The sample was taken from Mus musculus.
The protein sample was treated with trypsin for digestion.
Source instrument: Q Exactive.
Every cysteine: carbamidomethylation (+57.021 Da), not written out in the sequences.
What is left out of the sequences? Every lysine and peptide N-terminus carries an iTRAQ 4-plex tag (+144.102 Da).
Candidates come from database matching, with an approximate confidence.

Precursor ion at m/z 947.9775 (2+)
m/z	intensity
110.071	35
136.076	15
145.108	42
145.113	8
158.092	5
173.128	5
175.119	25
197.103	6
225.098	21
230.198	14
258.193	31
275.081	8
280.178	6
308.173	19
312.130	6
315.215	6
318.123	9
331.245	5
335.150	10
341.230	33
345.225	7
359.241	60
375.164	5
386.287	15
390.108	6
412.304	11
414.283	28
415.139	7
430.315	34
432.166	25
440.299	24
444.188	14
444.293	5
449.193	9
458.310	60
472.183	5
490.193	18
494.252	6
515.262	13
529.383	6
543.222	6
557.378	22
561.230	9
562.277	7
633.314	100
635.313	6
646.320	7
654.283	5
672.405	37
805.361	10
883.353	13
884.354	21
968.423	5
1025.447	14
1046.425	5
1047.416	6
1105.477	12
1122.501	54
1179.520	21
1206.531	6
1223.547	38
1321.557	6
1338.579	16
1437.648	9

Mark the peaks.
175.119 = y1, 335.150 = y2, 449.193 = y3, 562.277 = y4, 633.314 = y5, 805.361 = y7, 968.423 = y8, 1025.447 = y9, 1122.501 = y10, 1223.547 = y11, 1338.579 = y12, 1437.648 = y13, 258.193 = b1, 359.241 = b2, 458.310 = b3, 557.378 = b4, 672.405 = b5, 158.092 = y1-NH3, 318.123 = y2-NH3, 432.166 = y3-NH3, 1105.477 = y10-NH3, 1206.531 = y11-NH3, 1321.557 = y12-NH3, 341.230 = b2-H2O, 440.299 = b3-H2O, 230.198 = a1, 331.245 = a2, 430.315 = a3, 529.383 = a4, 275.081 = internal NC, 375.164 = internal PGYG, 490.193 = internal PGYGD, 561.230 = internal PGYGDA, 136.076 = imm Y, 145.108 = tag ion

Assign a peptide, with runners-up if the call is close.
LTVVDTPGYGDAINCR [99%]

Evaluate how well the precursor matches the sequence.
Since the calculated m/z is 947.9761, the error works out to +1.5 ppm.

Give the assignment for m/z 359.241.
m/z 359.241 represents b2, namely the first 2 residues (LT), charge 1+.

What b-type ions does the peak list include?
b1, b2, b3, b4 and b5.

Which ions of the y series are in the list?
y1, y2, y3, y4, y5, y7, y8, y9, y10, y11, y12 and y13.